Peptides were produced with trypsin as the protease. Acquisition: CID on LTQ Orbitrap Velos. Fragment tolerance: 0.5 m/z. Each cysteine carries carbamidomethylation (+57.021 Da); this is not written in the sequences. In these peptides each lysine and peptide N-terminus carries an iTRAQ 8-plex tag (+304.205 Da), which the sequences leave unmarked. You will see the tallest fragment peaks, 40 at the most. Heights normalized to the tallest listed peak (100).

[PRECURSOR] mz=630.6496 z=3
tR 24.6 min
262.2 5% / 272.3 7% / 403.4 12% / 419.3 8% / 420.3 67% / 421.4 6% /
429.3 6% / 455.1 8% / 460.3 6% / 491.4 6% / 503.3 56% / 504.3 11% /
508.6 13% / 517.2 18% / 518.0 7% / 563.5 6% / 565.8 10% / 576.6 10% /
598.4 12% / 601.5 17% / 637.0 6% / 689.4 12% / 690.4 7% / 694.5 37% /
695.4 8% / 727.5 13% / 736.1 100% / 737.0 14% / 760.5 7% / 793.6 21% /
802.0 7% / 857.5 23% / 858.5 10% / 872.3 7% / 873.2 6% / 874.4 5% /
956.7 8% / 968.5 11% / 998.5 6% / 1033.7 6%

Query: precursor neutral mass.
1888.927 Da, where the mass equals 3 times (m/z − 1.00728).

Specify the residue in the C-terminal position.
Arginine, written R.

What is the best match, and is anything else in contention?
DNRDNNPAADTNLR - 0.99

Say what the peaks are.
503.3 (y4), 689.4 (y6), 760.5 (y7), 857.5 (y8), 429.3 (y8++), 736.1 (y13++), 420.3 (b1), 403.4 (b4++), 460.3 (b5++), 1033.7 (b6), 565.8 (b7++), 637.0 (b9++), 694.5 (b10++), 802.0 (b12++), 517.2 (b6++ or b2-NH3), 421.4 (b1 isotope), 504.3 (y4 isotope)

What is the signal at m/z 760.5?
The ion at m/z 760.5 is y7, corresponding to the last 7 residues (AADTNLR), charge 1+.

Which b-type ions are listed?
b1, b4, b5, b6, b7, b9, b10 and b12.

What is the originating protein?
HEAT repeat containing 5A (Heatr5a, A0ABK0LG41, Rattus norvegicus), residues 1122 to 1135; number of other genes with the same peptide: 1.